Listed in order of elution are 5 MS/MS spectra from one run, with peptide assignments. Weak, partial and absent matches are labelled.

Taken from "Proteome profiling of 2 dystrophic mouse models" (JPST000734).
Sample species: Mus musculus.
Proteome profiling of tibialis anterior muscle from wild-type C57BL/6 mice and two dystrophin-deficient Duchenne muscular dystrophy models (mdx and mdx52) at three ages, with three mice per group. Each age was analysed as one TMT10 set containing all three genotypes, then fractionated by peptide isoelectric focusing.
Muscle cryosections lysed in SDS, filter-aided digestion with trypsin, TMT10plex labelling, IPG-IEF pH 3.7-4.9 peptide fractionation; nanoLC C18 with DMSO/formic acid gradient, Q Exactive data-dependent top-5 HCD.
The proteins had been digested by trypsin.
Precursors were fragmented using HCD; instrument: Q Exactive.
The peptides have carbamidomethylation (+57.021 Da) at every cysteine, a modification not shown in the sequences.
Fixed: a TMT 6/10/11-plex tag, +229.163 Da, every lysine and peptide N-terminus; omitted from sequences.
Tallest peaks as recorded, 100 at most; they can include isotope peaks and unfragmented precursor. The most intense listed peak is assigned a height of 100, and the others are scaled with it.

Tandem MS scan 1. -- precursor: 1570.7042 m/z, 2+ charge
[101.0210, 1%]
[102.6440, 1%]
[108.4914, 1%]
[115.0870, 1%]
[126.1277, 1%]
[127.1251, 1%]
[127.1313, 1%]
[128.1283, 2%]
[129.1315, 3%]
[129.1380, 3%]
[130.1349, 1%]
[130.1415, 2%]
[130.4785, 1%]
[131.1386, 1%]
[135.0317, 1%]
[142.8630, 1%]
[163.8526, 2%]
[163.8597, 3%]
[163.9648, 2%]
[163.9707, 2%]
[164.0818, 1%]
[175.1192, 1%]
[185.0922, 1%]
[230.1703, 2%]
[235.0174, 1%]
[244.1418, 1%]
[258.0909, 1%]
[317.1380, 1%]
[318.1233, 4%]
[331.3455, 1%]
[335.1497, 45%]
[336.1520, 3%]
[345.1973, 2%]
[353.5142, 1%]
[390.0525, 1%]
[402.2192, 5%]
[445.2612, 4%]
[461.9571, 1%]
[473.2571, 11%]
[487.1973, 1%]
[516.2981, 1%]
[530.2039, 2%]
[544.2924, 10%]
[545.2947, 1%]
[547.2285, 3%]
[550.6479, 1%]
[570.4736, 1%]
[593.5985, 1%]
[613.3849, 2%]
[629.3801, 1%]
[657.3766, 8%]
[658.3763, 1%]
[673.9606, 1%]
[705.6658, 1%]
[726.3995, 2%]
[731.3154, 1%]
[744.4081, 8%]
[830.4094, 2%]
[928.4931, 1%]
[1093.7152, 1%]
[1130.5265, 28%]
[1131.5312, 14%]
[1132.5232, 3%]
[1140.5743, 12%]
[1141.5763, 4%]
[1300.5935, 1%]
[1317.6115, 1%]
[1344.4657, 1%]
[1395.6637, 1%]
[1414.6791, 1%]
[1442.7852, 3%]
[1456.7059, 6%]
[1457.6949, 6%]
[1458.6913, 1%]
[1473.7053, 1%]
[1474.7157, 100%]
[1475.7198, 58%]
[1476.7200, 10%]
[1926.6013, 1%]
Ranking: not identified

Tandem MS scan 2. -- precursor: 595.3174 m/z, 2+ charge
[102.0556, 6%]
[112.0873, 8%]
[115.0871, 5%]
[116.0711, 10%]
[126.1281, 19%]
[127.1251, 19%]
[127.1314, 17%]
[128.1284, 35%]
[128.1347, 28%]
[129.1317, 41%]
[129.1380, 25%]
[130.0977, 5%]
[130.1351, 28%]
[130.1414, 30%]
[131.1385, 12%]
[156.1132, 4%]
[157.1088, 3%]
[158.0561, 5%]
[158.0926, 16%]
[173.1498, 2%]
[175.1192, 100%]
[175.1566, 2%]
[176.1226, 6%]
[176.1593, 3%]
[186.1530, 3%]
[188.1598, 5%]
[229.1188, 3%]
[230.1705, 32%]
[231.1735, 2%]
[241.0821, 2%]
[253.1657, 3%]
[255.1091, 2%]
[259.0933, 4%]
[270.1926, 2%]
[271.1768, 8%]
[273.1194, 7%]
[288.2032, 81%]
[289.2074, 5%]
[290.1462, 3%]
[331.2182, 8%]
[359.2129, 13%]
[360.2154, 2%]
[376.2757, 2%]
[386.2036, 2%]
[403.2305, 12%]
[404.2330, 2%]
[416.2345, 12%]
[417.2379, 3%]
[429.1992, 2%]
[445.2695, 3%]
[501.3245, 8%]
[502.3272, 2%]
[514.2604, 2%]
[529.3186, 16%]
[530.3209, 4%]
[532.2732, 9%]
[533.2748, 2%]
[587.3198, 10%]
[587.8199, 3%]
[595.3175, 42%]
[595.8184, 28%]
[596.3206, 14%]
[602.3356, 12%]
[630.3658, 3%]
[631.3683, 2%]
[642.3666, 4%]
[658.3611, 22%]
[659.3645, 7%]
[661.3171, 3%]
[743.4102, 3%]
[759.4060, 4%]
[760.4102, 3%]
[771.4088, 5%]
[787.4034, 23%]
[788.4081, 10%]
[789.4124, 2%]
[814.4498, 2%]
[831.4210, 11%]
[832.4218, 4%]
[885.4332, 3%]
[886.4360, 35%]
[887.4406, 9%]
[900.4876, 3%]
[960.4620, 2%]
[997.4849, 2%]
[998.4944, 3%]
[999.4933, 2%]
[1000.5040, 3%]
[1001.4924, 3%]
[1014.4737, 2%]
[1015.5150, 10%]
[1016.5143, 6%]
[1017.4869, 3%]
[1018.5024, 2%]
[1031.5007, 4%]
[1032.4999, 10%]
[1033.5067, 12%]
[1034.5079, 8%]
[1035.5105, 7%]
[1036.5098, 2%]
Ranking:
  EGIEEIDR (0.99)
Modifications: only the fixed ones
Chemical formula: C47[13C]4H85N12[15N]O19
Calculated mass: 1188.6189 Da
Source protein: Pre-mRNA-splicing factor 38B (Prpf38b, Q80SY5)
Marked peaks: 175.12 is y1; 290.15 is y2; 403.23 is y3; 532.27 is y4; 661.32 is y5; 831.42 is y7; 359.21 is b1; 416.23 is b2; 529.32 is b3; 658.36 is b4; 787.40 is b5; 900.49 is b6; 1015.52 is b7; 157.11 is y1-H2O; 158.09 is y1-NH3; 273.12 is y2-NH3; 386.20 is y3-NH3; 514.26 is y4-H2O; 331.22 is a1; 501.32 is a3; 630.37 is a4; 759.41 is a5; 595.32 is parent(2+); 229.12 is internal ID; 241.08 is internal EE-H2O; 259.09 is internal EE; 429.20 is internal GIEE; 102.06 is Imm-E; 112.09 is Imm-R-NH3; 230.17 is intact tag; 126.13 is reporter ion; 127.13 is reporter ion; 127.13 is reporter ion; 128.13 is reporter ion; 128.13 is reporter ion; 129.13 is reporter ion; 129.14 is reporter ion; 130.14 is reporter ion; 130.14 is reporter ion; 131.14 is reporter ion; 176.12 is y1 iso1; 231.17 is intact tag iso1; 360.22 is b1 iso1; 404.23 is y3 iso1; 417.24 is b2 iso1; 502.33 is a3 iso1; 530.32 is b3 iso1; 533.27 is y4 iso1; 595.82 is parent(2+) iso1; 596.32 is parent(2+) iso2; 631.37 is a4 iso1; 659.36 is b4 iso1; 760.41 is a5 iso1; 788.41 is b5 iso1; 789.41 is b5 iso2; 832.42 is y7 iso1; 1016.51 is b7 iso1

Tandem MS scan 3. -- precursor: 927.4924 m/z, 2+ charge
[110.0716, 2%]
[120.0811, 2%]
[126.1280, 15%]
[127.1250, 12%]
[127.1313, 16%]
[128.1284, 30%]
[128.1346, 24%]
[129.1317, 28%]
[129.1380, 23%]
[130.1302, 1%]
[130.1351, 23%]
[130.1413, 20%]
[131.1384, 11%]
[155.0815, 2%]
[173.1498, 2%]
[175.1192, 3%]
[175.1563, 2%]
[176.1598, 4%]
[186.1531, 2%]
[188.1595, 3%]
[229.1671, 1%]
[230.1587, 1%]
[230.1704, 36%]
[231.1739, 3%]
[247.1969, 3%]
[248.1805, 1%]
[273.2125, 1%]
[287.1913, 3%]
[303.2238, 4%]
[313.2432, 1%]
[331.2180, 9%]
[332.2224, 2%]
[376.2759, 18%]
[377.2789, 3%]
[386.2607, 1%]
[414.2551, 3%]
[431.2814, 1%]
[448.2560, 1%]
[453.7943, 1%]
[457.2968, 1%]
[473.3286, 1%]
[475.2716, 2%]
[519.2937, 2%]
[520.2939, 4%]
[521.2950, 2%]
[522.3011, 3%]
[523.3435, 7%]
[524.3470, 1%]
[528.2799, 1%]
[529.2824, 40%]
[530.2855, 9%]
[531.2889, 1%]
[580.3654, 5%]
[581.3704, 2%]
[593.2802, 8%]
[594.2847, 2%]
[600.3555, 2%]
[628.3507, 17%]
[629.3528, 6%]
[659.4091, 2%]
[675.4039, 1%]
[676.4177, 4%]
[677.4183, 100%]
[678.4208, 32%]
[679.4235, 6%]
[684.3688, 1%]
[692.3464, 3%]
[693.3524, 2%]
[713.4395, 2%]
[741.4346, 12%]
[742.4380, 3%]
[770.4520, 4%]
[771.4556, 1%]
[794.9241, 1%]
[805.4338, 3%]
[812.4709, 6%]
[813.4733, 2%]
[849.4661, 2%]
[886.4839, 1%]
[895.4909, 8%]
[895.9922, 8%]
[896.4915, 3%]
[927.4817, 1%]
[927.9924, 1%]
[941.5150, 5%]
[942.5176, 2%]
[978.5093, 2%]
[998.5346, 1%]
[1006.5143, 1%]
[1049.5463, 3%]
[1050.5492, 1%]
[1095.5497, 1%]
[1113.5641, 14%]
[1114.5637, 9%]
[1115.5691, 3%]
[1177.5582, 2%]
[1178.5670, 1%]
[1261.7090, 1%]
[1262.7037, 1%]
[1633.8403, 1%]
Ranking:
  TM(+15.99)DVIAEGDPGFK (0.99)
Modifications: oxidation on M2
Chemical formula: C76[13C]8H134N16[15N]2O26S
Calculated mass: 1852.9646 Da
Source protein: Protein FAM114A2 (Fam114a2, Q8VE88)
Marked peaks: 376.28 is y1; 523.34 is y2; 580.37 is y3; 677.42 is y4; 849.47 is y6; 978.51 is y7; 1049.55 is y8; 1261.71 is y10; 331.22 is b1; 593.28 is b3; 692.35 is b4; 805.43 is b5; 1177.56 is b9; 659.41 is y4-H2O; 414.26 is b2-CH4SO; 529.28 is b3-CH4SO; 628.35 is b4-CH4SO; 741.43 is b5-CH4SO; 812.47 is b6-CH4SO; 941.52 is b7-CH4SO; 998.53 is b8-CH4SO; 1113.56 is b9-CH4SO; 303.22 is a1; 895.49 is parent-CH4SO(2+); 155.08 is internal PG; 120.08 is Imm-F; 230.17 is intact tag; 126.13 is reporter ion; 127.13 is reporter ion; 127.13 is reporter ion; 128.13 is reporter ion; 128.13 is reporter ion; 129.13 is reporter ion; 129.14 is reporter ion; 130.13 is reporter ion; 130.14 is reporter ion; 130.14 is reporter ion; 131.14 is reporter ion; 231.17 is intact tag iso1; 332.22 is b1 iso1; 377.28 is y1 iso1; 524.35 is y2 iso1; 530.29 is b3-CH4SO iso1; 531.29 is b3-CH4SO iso2; 581.37 is y3 iso1; 594.28 is b3 iso1; 629.35 is b4-CH4SO iso1; 678.42 is y4 iso1; 679.42 is y4 iso2; 693.35 is b4 iso1; 742.44 is b5-CH4SO iso1; 813.47 is b6-CH4SO iso1; 895.99 is parent-CH4SO(2+) iso1; 896.49 is parent-CH4SO(2+) iso2; 942.52 is b7-CH4SO iso1; 1050.55 is y8 iso1; 1114.56 is b9-CH4SO iso1; 1115.57 is b9-CH4SO iso2; 1178.57 is b9 iso1; 1262.70 is y10 iso1

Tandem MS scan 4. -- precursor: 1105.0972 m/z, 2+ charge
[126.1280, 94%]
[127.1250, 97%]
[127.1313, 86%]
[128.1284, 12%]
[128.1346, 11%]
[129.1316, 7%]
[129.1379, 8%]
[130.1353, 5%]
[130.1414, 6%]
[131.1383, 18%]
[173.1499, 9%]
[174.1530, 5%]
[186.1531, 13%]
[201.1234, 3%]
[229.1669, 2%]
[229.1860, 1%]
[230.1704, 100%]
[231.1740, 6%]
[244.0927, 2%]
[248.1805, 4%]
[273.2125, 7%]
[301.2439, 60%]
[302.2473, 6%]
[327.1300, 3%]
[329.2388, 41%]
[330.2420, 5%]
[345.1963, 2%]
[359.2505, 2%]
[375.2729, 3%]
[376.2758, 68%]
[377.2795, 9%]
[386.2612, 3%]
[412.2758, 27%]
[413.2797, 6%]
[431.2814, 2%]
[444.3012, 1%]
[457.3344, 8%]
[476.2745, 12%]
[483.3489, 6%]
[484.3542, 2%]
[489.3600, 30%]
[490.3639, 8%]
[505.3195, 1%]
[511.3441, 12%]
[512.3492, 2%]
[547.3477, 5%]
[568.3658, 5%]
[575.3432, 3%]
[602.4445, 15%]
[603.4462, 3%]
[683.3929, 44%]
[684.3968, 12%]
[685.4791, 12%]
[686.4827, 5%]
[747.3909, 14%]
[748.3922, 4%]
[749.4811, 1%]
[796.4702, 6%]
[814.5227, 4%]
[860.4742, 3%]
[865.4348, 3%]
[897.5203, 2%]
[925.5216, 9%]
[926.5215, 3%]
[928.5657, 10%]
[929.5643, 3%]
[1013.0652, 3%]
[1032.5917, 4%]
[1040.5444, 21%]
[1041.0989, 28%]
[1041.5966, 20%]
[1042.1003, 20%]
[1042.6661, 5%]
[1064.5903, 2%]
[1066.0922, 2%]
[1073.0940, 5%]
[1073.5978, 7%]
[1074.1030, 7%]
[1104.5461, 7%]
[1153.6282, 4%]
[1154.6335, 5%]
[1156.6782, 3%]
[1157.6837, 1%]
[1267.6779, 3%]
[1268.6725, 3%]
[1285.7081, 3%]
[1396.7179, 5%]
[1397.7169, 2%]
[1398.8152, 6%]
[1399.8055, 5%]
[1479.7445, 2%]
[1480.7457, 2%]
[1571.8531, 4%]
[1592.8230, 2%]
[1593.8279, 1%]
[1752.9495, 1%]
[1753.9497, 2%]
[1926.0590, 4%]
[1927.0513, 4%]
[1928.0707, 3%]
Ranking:
  VM(+15.99)VGDLEDINEM(+15.99)IIK (0.99)
Modifications: oxidation on M2 and oxidation on M12
Chemical formula: C90[13C]8H167N19[15N]2O31S2
Calculated mass: 2208.1787 Da
Source protein: Dystrophin (Dmd, P11531)
Marked peaks: 376.28 is y1; 489.36 is y2; 602.44 is y3; 749.48 is y4; 329.24 is b1; 476.27 is b2; 575.34 is b3; 747.39 is b5; 860.47 is b6; 359.25 is y1-NH3; 685.48 is y4-CH4SO; 814.52 is y5-CH4SO; 928.57 is y6-CH4SO; 1156.68 is y8-CH4SO; 412.28 is b2-CH4SO; 511.34 is b3-CH4SO; 568.37 is b4-CH4SO; 683.39 is b5-CH4SO; 925.52 is b7-CH4SO; 1040.54 is b8-CH4SO; 1153.63 is b9-CH4SO; 1267.68 is b10-CH4SO; 1396.72 is b11-CH4SO; 301.24 is a1; 547.35 is a3; 1073.09 is parent-CH4SO(2+); 230.17 is intact tag; 126.13 is reporter ion; 127.13 is reporter ion; 127.13 is reporter ion; 128.13 is reporter ion; 128.13 is reporter ion; 129.13 is reporter ion; 129.14 is reporter ion; 130.14 is reporter ion; 130.14 is reporter ion; 131.14 is reporter ion; 231.17 is intact tag iso1; 302.25 is a1 iso1; 330.24 is b1 iso1; 377.28 is y1 iso1; 413.28 is b2-CH4SO iso1; 490.36 is y2 iso1; 512.35 is b3-CH4SO iso1; 603.45 is y3 iso1; 684.40 is b5-CH4SO iso1; 686.48 is y4-CH4SO iso1; 748.39 is b5 iso1; 926.52 is b7-CH4SO iso1; 929.56 is y6-CH4SO iso1; 1073.60 is parent-CH4SO(2+) iso1; 1074.10 is parent-CH4SO(2+) iso2; 1154.63 is b9-CH4SO iso1; 1157.68 is y8-CH4SO iso1; 1268.67 is b10-CH4SO iso1; 1397.72 is b11-CH4SO iso1

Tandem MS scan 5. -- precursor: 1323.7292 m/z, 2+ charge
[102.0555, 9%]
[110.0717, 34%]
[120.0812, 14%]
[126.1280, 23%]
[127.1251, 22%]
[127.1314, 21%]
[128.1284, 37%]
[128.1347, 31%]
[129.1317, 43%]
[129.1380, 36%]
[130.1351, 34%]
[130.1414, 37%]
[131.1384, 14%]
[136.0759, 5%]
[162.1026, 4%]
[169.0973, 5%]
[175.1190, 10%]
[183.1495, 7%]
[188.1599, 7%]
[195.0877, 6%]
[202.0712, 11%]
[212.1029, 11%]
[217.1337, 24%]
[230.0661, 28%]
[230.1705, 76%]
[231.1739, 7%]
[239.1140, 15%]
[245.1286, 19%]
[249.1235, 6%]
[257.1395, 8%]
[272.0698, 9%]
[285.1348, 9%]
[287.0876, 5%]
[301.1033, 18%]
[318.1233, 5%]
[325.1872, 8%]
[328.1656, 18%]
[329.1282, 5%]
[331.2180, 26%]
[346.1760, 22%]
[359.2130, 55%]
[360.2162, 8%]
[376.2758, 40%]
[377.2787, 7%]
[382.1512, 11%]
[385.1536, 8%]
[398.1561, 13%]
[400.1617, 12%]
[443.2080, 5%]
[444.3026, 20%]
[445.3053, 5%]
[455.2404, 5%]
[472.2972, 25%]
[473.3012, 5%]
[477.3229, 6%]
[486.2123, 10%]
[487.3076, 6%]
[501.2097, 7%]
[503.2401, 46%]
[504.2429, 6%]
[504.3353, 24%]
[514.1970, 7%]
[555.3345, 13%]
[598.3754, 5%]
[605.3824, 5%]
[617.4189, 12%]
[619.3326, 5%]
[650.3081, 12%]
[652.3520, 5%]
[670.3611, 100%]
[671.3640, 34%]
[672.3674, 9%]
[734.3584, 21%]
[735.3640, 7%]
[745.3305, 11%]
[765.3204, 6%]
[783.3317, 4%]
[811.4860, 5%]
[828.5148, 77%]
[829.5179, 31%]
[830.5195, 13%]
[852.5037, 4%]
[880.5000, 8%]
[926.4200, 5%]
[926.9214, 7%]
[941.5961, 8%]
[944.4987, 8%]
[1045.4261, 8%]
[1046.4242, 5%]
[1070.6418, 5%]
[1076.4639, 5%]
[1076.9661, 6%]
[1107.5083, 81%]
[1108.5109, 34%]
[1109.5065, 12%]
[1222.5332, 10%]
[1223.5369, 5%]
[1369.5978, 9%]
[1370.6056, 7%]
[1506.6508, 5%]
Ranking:
  EIM(+15.99)DPLYGIAEVEIPNIQK (0.99)
Modifications: oxidation on M3
Chemical formula: C114[13C]8H198N24[15N]2O36S
Calculated mass: 2645.4392 Da
Source protein: Rho GTPase-activating protein 17 (Arhgap17, Q3UIA2)
Marked peaks: 376.28 is y1; 504.34 is y2; 617.42 is y3; 828.51 is y5; 941.60 is y6; 1070.64 is y7; 359.21 is b1; 472.30 is b2; 619.33 is b3; 734.36 is b4; 944.50 is b6; 487.31 is y2-NH3; 811.49 is y5-NH3; 555.33 is b3-CH4SO; 670.36 is b4-CH4SO; 880.50 is b6-CH4SO; 331.22 is a1; 444.30 is a2; 325.19 is internal IPN; 102.06 is Imm-E; 136.08 is Imm-Y; 230.17 is intact tag; 126.13 is reporter ion; 127.13 is reporter ion; 127.13 is reporter ion; 128.13 is reporter ion; 128.13 is reporter ion; 129.13 is reporter ion; 129.14 is reporter ion; 130.14 is reporter ion; 130.14 is reporter ion; 131.14 is reporter ion; 231.17 is intact tag iso1; 360.22 is b1 iso1; 377.28 is y1 iso1; 445.31 is a2 iso1; 473.30 is b2 iso1; 671.36 is b4-CH4SO iso1; 672.37 is b4-CH4SO iso2; 735.36 is b4 iso1; 829.52 is y5 iso1; 830.52 is y5 iso2